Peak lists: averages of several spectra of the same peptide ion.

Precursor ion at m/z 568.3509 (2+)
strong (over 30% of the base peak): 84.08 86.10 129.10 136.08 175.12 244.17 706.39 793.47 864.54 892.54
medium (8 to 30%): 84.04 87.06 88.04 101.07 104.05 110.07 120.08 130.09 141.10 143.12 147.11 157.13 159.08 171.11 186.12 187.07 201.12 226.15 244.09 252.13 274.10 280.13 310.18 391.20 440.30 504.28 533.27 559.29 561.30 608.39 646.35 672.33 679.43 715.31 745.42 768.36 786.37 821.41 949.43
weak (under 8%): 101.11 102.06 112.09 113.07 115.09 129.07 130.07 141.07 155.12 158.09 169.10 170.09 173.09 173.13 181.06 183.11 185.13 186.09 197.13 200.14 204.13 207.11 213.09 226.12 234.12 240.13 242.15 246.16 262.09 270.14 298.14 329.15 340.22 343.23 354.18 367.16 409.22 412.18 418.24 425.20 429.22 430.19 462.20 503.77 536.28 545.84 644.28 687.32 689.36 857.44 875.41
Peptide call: RAIVPAANVPK
Conf.: 99%
Modifications: none
Elemental formula: C51H90N16O13
Share of listed intensity explained: 40%
Bond coverage: 6 of 10
Species: Escherichia coli
Order taken from the database: R1-V4, P5-A6
Peak assignments:
imm K-NH3	84.08
imm L/I	86.10
imm N	87.06
imm K	101.11
imm R-NH3	112.09
y1-H2O	129.10
y1-NH3	130.09
y1	147.11
y2-H2O	226.15
internal-PAA	240.13
y2	244.17
b7++	340.22
y3	343.23
internal-PAAN	354.18
b4	440.30
b6	608.39
b7	679.43
b8	793.47
a9	864.54
b9	892.54

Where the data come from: Organism of origin: Escherichia coli. These are HCD spectra.